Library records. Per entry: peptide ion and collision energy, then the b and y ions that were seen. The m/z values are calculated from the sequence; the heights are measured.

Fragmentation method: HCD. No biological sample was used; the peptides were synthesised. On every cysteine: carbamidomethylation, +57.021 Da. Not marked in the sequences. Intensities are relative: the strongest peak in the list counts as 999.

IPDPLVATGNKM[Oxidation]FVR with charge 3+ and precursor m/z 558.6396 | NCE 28
175.119,30 <y1>
211.144,90 <b2>
326.171,100 <b3>
348.697,10 <y5^2+>
421.256,20 <y3>
423.224,40 <b4>
434.229,10 <y7^2+>
484.753,30 <y8^2+>
520.271,70 <y9^2+>
568.291,30 <y4>
569.805,100 <y10^2+>
626.348,60 <y11^2+>
674.874,999 <y12^2+>
732.387,340 <y13^2+>
780.914,659 <y14^2+>
867.451,30 <y7>
968.498,30 <y8>
1039.535,60 <y9>
1138.604,20 <y10>

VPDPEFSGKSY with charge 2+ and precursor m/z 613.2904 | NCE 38
182.081,869 <y1>
197.128,260 <b2>
269.113,569 <y2>
312.155,400 <b3>
397.208,330 <y3>
409.208,30 <b4>
454.230,370 <y4>
457.716,729 <y8^2+>
515.230,20 <y9^2+>
522.753,20 <b10^2+>
538.251,100 <b5>
541.262,500 <y5>
563.756,90 <y10^2+>
685.319,80 <b6>
688.330,679 <y6>
772.351,20 <b7>
817.373,300 <y7>
829.373,30 <b8>
914.425,999 <y8>
957.468,20 <b9>
1029.452,150 <y9>
1126.505,50 <y10>

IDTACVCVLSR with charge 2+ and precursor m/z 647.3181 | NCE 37
175.119,240 <y1>
229.118,659 <b2>
262.151,210 <y2>
330.166,190 <b3>
375.235,200 <y3>
447.220,50 <y7^2+>
474.303,160 <y4>
634.334,879 <y5>
733.403,649 <y6>
893.433,999 <y7>
964.470,519 <y8>
1065.518,440 <y9>
1180.545,410 <y10>

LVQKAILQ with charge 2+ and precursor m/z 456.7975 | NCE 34
147.076,999 <y1>
213.160,260 <b2>
260.160,340 <y2>
341.218,260 <b3>
444.282,50 <y4>
469.313,70 <b4>
540.350,490 <b5>
572.377,260 <y5>
653.434,549 <b6>
700.435,400 <y6>
799.504,70 <y7>

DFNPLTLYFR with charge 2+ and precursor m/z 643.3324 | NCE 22
175.119,30 <y1>
263.103,410 <b2>
322.187,80 <y2>
377.146,370 <b3>
455.263,320 <y7^2+>
474.198,60 <b4>
485.251,180 <y3>
512.285,569 <y8^2+>
585.819,10 <y9^2+>
587.282,40 <b5>
598.335,140 <y4>
688.330,40 <b6>
699.382,200 <y5>
801.414,20 <b7>
812.466,60 <y6>
909.519,999 <y7>
964.477,10 <b8>
1023.562,180 <y8>

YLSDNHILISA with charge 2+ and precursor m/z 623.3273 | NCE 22
177.087,899 <y2>
277.155,360 <b2>
290.171,200 <y3>
364.187,30 <b3>
403.255,30 <y4>
422.203,20 <b7^2+>
478.745,200 <b8^2+>
535.287,280 <b9^2+>
541.796,20 <y10^2+>
578.803,340 <b10^2+>
730.315,30 <b6>
767.441,20 <y7>
843.400,130 <b7>
882.468,40 <y8>
956.484,599 <b8>
969.500,709 <y9>
1069.568,999 <b9>
1082.584,50 <y10>
1156.600,20 <b10>

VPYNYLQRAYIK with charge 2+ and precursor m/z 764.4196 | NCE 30
147.113,160 <y1>
197.128,120 <b2>
260.197,120 <y2>
360.192,40 <b3>
423.260,40 <y3>
474.235,40 <b4>
494.297,30 <y4>
517.775,20 <b8^2+>
553.293,100 <b9^2+>
584.827,70 <y9^2+>
634.825,180 <b10^2+>
637.298,30 <b5>
650.398,50 <y5>
666.359,110 <y10^2+>
691.367,80 <b11^2+>
714.885,999 <y11^2+>
778.457,90 <y6>
891.541,140 <y7>
1034.542,10 <b8>
1054.604,110 <y8>
1105.579,50 <b9>
1168.647,180 <y9>
1268.642,130 <b10>
1331.711,190 <y10>
1381.726,90 <b11>
1428.763,30 <y11>